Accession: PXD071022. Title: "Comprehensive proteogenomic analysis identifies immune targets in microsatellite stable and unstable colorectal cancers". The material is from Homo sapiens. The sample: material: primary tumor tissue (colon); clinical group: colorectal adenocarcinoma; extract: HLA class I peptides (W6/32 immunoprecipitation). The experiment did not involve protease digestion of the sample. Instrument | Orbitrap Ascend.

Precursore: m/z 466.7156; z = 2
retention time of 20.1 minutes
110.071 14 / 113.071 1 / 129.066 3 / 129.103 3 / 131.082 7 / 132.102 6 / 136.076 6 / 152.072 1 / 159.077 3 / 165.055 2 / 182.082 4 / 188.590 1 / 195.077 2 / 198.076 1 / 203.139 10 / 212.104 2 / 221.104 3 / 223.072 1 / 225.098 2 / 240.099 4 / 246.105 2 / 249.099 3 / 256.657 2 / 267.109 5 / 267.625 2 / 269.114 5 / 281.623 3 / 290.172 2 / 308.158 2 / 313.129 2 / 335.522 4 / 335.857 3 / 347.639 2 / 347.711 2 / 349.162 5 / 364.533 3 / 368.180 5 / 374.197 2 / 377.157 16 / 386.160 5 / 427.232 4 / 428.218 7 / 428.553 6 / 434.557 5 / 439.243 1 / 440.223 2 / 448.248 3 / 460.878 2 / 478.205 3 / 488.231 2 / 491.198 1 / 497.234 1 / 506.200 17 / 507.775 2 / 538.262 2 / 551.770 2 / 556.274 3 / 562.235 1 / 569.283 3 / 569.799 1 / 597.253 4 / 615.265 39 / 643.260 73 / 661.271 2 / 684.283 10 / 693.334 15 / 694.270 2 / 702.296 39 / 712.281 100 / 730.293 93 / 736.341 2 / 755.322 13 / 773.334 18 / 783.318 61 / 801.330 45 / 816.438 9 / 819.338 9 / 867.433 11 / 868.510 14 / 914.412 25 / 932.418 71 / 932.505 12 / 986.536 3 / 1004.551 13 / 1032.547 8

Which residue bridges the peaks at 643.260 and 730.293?
The gap equals 87.033 and corresponds to serine (S), which has a residue mass of 87.032.

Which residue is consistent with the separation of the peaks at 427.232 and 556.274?
The gap amounts to 129.042; the matching residue is glutamate (E) at residue mass 129.043.

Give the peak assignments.
m/z 132.102: y1
m/z 203.139: y2
m/z 290.172: y3
m/z 427.232: y4
m/z 556.274: y5
m/z 693.334: y6
m/z 240.099: b2
m/z 377.157: b3
m/z 506.200: b4
m/z 643.260: b5
m/z 730.293: b6
m/z 801.330: b7
m/z 538.262: y5-18
m/z 223.072: b2-17
m/z 313.129: b5-18^2
m/z 712.281: b6-18
m/z 783.318: b7-18
m/z 212.104: a2
m/z 349.162: a3
m/z 478.205: a4
m/z 615.265: a5
m/z 702.296: a6
m/z 773.334: a7
m/z 131.082: int. SA-28
m/z 159.077: int. SA
m/z 225.098: int. HS
m/z 249.099: int. HE-18
m/z 267.109: int. HE
m/z 491.198: int. HEHS
m/z 110.071: imm(H)

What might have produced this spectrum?
(pyro)-QQHEHSAL [secure]

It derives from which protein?
TNF receptor-associated factor 5 (TRAF5, O00463), residues 239 to 246.